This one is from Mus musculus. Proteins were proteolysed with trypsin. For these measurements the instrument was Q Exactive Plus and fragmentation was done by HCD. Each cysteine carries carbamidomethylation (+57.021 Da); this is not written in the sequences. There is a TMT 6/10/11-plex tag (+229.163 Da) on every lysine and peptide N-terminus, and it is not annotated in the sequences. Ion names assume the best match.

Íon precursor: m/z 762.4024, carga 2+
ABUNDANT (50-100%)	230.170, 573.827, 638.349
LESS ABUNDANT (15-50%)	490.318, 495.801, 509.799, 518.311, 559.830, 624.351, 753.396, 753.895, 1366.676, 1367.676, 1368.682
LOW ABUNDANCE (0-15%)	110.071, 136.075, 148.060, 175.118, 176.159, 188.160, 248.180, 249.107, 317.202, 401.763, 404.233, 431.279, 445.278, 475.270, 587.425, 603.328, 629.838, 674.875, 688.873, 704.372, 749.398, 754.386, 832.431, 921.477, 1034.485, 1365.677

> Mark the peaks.
490.318 = y2+, 749.398 = y5+, 921.477 = y7+, 317.202 = b1+, 404.233 = b2+, 475.270 = b3+, 603.328 = b4+, 704.372 = b5+, 832.431 = b7+, 1034.485 = b9+, 753.396 = parent-H2O++, 753.895 = parent-NH3++, 230.170 = whole tag

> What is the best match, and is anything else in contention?
SSAQTAGSDNK (0.99)

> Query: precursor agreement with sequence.
The theoretical m/z is 762.4069, which gives an error of -5.9 ppm.

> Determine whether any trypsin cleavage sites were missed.
None.